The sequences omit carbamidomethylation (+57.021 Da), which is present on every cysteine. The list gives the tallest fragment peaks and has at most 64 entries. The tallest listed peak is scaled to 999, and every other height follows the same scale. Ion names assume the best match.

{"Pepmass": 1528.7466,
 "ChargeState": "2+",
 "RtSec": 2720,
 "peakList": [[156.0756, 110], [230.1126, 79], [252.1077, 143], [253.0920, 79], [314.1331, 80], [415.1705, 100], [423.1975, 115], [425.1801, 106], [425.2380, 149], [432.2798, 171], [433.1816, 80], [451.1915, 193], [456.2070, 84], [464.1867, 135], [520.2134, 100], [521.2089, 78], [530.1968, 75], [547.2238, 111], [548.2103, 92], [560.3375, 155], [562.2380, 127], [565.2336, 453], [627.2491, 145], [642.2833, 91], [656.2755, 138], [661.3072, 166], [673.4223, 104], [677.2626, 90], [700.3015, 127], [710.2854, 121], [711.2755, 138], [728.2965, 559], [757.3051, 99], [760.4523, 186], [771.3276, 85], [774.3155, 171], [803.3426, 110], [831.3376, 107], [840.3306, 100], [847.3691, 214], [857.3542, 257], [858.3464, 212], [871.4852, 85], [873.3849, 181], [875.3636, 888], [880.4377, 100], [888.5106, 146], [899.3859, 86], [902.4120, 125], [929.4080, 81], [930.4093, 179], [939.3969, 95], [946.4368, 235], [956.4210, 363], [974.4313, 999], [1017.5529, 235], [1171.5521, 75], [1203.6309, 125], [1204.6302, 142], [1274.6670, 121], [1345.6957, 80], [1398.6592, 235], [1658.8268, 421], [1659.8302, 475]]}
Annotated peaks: int. QT at 230.1126; int. HN at 252.1077; int. DH at 253.0920; b3 at 314.1331; int. HNY at 415.1705; a4 at 423.1975; int. NYF at 425.1801; int. PVLD at 425.2380; y4 at 432.2798; b4-H2O at 433.1816; b4 at 451.1915; int. PSEAA at 456.2070; int. PDHN at 464.1867; int. DHNY at 530.1968; b5-H2O at 547.2238; b5-NH3 at 548.2103; y5 at 560.3375; int. HNYF at 562.2380; b5 at 565.2336; int. PDHNY at 627.2491; int. PSEAAW at 642.2833; y6 at 673.4223; a6 at 700.3015; b6-H2O at 710.2854; b6-NH3 at 711.2755; b6 at 728.2965; y7 at 760.4523; int. PDHNYF at 774.3155; a7 at 847.3691; b7-H2O at 857.3542; y8-NH3 at 871.4852; b7 at 875.3636; y8 at 888.5106; a8 at 946.4368; b8-H2O at 956.4210; b8 at 974.4313; y9 at 1017.5529; y10 at 1203.6309; y10 13C at 1204.6302; y11 at 1274.6670; y12 at 1345.6957; b12 at 1398.6592; y15 at 1658.8268; y15 13C at 1659.8302
Top hit: TPDHNYFVPVLDPSEAAWEQSLQTLAK [very strong, 99%]
PTMs: none
Formula: C139H206N34O44
Calculated monoisotopic mass: 3055.4927 Da
Matched intensity: 80%
Bond coverage: 16 of 26
Protein match: DinB-like domain-containing protein (Fjoh_4917, A5FA55)
Location: 73-99
Species: Flavobacterium johnsoniae
Observed mass: 3055.479 Da

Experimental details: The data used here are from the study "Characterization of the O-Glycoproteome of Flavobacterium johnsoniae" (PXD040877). Sampled organism(s): Flavobacterium johnsoniae UW101. Recorded for this sample: strain: UW101; material: soluble fraction; extract: SDS-PAGE gel bands, trypsin digest. Digested with trypsin. Instrument = Orbitrap Fusion Lumos.